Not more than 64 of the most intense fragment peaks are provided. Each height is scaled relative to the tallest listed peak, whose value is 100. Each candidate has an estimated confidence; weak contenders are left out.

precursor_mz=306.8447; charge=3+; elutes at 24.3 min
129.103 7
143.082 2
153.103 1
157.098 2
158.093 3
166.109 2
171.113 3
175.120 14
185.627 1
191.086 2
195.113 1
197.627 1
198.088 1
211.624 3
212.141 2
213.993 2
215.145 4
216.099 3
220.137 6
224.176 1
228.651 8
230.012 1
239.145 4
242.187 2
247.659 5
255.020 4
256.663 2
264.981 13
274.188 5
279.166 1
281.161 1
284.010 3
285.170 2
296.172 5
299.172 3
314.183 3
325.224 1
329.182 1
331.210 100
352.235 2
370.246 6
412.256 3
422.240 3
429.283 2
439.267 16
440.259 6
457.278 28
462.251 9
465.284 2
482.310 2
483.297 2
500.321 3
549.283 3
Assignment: KIQSMGVR (0.99)
Precursor error: +0.7 ppm
Bonds covered: 6 of 7
Residues whose order the peaks leave open: K1-I2
Assigned peaks: internal GV-CO 129.10; internal GV 157.10; y1-NH3 158.09; y3^2+ 166.11; y1 175.12; b3^2+ 185.63; internal QS-H2O 198.09; internal QS 216.10; b4-H2O^2+ 220.14; b2-H2O 224.18; b2 242.19; y2 274.19; y3-NH3 314.18; internal IQS 329.18; y3 331.21; b3-H2O 352.24; b3 370.25; a4 429.28; b4-H2O 439.27; b4 457.28; y4 462.25; y5 549.28

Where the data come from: Organism of origin: Homo sapiens. Proteolysis: trypsin. Fragmentation was carried out by HCD.